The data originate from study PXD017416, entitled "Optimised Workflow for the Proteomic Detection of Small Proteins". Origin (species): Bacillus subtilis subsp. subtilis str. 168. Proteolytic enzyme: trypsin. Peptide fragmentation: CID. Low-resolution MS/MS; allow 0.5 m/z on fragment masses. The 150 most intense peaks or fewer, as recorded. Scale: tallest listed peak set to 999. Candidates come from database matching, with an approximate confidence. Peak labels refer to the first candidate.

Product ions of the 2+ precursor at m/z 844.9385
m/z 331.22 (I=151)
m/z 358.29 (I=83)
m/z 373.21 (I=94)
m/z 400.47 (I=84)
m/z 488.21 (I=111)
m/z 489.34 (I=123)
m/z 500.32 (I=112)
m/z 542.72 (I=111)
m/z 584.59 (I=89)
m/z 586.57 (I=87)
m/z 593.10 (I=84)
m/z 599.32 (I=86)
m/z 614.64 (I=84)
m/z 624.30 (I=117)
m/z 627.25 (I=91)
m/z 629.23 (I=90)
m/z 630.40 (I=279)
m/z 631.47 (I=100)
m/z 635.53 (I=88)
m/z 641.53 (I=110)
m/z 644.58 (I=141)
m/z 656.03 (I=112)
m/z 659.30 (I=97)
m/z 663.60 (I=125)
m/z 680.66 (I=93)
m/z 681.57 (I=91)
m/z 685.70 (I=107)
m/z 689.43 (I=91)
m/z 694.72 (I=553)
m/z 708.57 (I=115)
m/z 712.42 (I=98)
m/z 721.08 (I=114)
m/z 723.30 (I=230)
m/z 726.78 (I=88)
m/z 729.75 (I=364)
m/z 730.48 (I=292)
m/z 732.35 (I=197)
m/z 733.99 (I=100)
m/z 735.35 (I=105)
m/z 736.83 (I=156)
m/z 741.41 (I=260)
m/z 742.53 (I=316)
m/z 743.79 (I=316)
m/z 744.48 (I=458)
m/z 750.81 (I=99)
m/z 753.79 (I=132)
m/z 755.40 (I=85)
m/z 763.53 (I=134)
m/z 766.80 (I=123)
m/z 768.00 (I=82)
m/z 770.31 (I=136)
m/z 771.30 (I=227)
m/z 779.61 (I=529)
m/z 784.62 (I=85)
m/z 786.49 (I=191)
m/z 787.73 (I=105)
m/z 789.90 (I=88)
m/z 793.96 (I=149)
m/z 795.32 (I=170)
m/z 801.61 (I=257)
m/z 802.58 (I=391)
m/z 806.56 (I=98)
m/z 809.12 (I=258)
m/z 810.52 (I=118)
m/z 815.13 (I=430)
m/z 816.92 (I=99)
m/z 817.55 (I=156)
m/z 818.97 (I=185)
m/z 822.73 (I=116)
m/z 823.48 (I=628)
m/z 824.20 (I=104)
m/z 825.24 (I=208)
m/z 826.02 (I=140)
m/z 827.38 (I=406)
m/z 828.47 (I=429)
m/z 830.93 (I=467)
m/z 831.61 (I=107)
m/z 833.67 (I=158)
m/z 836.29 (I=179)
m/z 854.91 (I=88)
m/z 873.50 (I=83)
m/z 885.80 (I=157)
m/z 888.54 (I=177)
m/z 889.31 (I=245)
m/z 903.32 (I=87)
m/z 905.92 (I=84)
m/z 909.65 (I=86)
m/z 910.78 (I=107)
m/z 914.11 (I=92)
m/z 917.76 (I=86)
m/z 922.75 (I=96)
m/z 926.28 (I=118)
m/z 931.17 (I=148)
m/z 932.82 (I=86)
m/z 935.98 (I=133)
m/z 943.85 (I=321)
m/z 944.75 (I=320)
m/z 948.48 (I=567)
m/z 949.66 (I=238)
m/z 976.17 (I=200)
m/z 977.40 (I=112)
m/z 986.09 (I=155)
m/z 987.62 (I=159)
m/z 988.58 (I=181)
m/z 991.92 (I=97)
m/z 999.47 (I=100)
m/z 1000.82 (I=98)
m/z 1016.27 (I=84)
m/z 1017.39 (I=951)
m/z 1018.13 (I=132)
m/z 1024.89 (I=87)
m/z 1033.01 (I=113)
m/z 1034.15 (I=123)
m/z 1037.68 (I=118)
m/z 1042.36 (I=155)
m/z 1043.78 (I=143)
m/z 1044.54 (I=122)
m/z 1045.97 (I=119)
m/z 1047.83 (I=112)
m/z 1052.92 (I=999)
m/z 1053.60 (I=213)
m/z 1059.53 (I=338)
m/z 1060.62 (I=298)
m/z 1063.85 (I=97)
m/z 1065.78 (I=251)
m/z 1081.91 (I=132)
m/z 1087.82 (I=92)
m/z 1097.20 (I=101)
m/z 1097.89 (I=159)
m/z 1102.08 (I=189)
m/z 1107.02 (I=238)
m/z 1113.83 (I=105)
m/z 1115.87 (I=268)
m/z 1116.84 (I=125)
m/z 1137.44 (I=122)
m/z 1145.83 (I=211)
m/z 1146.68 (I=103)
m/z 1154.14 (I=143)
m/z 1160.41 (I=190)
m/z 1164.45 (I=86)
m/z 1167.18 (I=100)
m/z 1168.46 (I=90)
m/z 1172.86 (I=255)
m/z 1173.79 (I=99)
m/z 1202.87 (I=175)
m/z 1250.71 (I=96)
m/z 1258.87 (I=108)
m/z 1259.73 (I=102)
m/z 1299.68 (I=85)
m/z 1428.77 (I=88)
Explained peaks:
| m/z | ion |
|---|---|
| 630.40 | y(6) |
| 948.48 | y(8) +FK(+43.01) |
| 373.21 | b(3) +VC(+57.02)L |
| 488.21 | b(4) +D |
| 741.41 | b(7) +GPV |
| 888.54 | b(8) +F |
| 1059.53 | b(9) +K(+43.01) |
| 779.61 | b(14)²⁺ |
| 624.30 | b(6)-H2O |
| 631.47 | y(6) iso1 |
| 949.66 | y(8) iso1 |
Hits:
1. VC(+57.02)LDGPVFK(+43.01)AQEVAL (probable, 90%)
Mods: carbamidomethylation on C2 and carbamylation on K9
Molecular formula: C75H121N19O23S
Precursor mass error: +1.2 ppm
Explained intensity: 11%
Bond coverage: 6 of 14
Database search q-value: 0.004
From protein: Dihydroorotate dehydrogenase B (NAD(+)), electron transfer subunit (pyrK, P25983)
Taxon: Bacillus subtilis
Precursor neutral mass: 1687.862 Da
Order not shown by the fragments: V1-L3, G5-V7, A10-A14